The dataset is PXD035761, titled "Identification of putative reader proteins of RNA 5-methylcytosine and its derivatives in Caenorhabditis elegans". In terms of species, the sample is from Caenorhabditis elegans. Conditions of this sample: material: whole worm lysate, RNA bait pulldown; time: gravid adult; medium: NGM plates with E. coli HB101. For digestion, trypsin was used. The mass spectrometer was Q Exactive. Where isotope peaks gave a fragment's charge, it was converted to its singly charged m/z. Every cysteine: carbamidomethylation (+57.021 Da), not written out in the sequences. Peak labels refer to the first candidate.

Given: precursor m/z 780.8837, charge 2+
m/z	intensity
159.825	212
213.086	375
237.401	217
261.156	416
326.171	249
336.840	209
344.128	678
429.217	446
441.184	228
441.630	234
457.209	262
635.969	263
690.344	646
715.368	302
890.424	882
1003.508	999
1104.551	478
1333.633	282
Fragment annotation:
261.156	y2
690.344	y7
890.424	y9
1003.508	y10
1104.551	y11
715.368	y14++
344.128	b3
457.209	b4
429.217	a4
213.086	int(PN(+0.98))
326.171	int(PN(+0.98)I)
Candidate sequences: {"MPN(+0.98)ITLAESPSGTNK": "95%"}
PTMs: deamidation on N3; Elemental formula: C65H109N17O25S; Theoretical neutral mass: 1559.7501 Da; Mass error: +1.7 ppm; Matched intensity: 78%; Cleavages seen: 7 of 14; Source protein: Acetyl-CoA carboxylase (pod-2, H2L0M0); Neutral mass: 1559.753 Da; Residues whose order the peaks leave open: P2-N3, A7-E8, S9-T13, N14-K15